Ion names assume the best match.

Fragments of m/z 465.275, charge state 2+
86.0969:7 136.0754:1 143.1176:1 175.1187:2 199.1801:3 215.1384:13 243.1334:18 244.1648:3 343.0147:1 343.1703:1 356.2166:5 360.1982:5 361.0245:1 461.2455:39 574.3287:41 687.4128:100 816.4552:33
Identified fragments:
m/z 175.1187: y1 +R
m/z 360.1982: y3 +GQ
m/z 461.2455: y4 +T
m/z 574.3287: y5 +I
m/z 687.4128: y6 +L
m/z 816.4552: y7 +E
m/z 243.1334: b2 +LE
m/z 356.2166: b3 +L
m/z 343.1703: y3-NH3
m/z 215.1384: a2
m/z 86.0969: imm L/I
Top candidate: LELITGQR, almost certain, 99%
Formula: C40H72N12O13; Calculated monoisotopic mass: 928.5342 Da; Bonds covered: 6 of 7; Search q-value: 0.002; Termini: one end was not made by the enzyme; Residues whose order the peaks leave open: G6-Q7

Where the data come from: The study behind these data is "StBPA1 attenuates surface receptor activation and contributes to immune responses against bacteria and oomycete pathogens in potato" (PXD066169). Species of origin: Solanum tuberosum. The sample: material: recombinant protein (GST-StBPA) in vitro kinase reaction; treatment: MBP-StBAK1 kinase domain. The protease used was trypsin. Data were collected on Q Exactive.